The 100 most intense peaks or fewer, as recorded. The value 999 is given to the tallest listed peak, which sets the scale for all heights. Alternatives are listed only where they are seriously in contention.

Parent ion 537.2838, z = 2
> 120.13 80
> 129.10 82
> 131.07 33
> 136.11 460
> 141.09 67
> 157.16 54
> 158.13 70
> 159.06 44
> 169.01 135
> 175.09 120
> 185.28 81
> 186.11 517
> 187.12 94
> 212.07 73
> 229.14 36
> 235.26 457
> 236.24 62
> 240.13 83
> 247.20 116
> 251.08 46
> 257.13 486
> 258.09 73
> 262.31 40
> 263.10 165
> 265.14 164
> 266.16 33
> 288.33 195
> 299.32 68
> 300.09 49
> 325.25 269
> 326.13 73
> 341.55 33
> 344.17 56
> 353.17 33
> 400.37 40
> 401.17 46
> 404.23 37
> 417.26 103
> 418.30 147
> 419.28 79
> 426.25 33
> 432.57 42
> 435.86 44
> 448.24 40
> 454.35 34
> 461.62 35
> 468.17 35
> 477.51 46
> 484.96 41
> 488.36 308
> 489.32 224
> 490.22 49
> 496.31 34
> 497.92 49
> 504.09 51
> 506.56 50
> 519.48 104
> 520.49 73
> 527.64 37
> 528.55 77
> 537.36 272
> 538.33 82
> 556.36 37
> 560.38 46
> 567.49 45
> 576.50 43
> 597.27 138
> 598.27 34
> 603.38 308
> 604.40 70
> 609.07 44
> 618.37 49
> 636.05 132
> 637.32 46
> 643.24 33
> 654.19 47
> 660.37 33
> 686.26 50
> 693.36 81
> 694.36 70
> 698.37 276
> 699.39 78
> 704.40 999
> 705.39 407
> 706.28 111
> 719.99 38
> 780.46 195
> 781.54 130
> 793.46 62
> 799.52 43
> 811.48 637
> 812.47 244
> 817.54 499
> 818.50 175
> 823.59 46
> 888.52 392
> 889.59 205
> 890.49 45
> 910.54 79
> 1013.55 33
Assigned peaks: 175.09: y(1), 288.33: y(2), 417.26: y(3), 488.36: y(4), 603.38: y(5), 704.40: y(6), 817.54: y(7), 888.52: y(8), 186.11: b(2), 257.13: b(3), 157.16: y(1)-H2O, 799.52: y(7)-H2O, 169.01: b(2)-NH3, 240.13: b(3)-NH3, 353.17: b(4)-NH3, 454.35: b(5)-NH3, 229.14: a(3), 604.40: y(5) M+1, 705.39: y(6) M+1, 818.50: y(7) M+1, 889.59: y(8) M+1
Proposed sequence: ANALTDAELR - almost certain, 99%
Modifications: none
Chemical formula: C44H76N14O17
Bond coverage: 8 of 9
Precursor neutral mass: 1072.553 Da

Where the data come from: Proteins were digested with trypsin. Note that the data were acquired on Orbitrap Fusion with HCD fragmentation. Fragment m/z values are accurate only to about 0.5.